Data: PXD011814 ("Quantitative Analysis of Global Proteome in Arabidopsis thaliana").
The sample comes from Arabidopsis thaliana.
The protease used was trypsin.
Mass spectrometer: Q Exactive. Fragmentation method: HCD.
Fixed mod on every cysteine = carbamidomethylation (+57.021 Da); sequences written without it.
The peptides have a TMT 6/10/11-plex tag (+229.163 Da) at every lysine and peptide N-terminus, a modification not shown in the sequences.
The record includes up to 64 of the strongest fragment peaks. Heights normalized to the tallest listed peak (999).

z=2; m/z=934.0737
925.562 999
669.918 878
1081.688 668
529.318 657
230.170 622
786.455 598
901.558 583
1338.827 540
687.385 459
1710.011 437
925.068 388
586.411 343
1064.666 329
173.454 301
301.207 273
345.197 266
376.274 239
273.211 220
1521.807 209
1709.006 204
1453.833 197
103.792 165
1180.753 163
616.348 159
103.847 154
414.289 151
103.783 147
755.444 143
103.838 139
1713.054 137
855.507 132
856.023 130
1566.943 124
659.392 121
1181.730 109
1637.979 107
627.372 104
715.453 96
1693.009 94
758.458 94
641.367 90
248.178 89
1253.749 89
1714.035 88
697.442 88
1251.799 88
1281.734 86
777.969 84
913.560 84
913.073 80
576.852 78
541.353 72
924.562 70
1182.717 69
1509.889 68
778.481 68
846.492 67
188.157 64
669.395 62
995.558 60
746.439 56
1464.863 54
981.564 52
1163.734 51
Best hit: ALDSAVPLREPLK [99%]
Mass error: -0.8 ppm
Intensity explained: 64%
Backbone bonds with an ion: 9 of 12
Precursor neutral mass: 1866.133 Da
Annotation:
- 376.274: y_1
- 586.411: y_3
- 715.453: y_4
- 1081.688: y_7
- 541.353: y_7²⁺
- 1180.753: y_8
- 1251.799: y_9
- 1338.827: y_10
- 669.918: y_10²⁺
- 1566.943: y_12
- 301.207: b_1
- 414.289: b_2
- 529.318: b_3
- 616.348: b_4
- 687.385: b_5
- 786.455: b_6
- 576.852: b_9²⁺
- 1281.734: b_10
- 641.367: b_10²⁺
- 746.439: b_12²⁺
- 697.442: y_4-H2O
- 1064.666: y_7-NH3
- 1163.734: y_8-NH3
- 273.211: a_1
- 659.392: a_5
- 758.458: a_6
- 925.068: precursor-H2O²⁺
- 925.562: precursor-NH3²⁺
- 230.170: intact tag